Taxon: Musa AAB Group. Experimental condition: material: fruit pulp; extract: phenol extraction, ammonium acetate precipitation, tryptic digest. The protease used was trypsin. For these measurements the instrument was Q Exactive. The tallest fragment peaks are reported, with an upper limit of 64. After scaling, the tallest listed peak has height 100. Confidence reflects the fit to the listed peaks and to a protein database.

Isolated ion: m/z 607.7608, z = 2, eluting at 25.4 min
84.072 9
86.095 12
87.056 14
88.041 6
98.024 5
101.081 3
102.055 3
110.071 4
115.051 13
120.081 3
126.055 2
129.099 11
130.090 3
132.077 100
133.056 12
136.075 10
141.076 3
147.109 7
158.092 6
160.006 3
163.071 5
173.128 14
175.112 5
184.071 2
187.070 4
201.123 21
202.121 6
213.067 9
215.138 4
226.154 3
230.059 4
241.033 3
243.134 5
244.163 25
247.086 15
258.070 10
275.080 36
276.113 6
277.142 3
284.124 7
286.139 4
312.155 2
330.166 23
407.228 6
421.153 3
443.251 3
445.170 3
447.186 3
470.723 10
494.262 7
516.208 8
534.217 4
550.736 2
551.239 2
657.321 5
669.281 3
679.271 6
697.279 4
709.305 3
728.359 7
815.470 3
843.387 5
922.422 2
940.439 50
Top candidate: NC(cam)PDAYSYPK [99%]
Modified residues: carbamidomethylation on C2 | Chemical formula: C53H75N13O18S | Calculated monoisotopic mass: 1213.5074 Da | Explained intensity: 37%
Identified fragments: [(87.056, "a1"), (136.075, "imm. Y"), (226.154, "y2-H2O"), (244.163, "y2"), (247.086, "a2"), (275.080, "b2"), (284.124, "internal PDA"), (407.228, "y3"), (447.186, "internal PDAY"), (470.723, "y8(2+)"), (494.262, "y4"), (534.217, "internal PDAYS"), (550.736, "y9(2+)"), (551.239, "y9(2+) M+1"), (657.321, "y5"), (697.279, "internal PDAYSY"), (728.359, "y6"), (843.387, "y7"), (922.422, "y8-H2O"), (940.439, "y8")]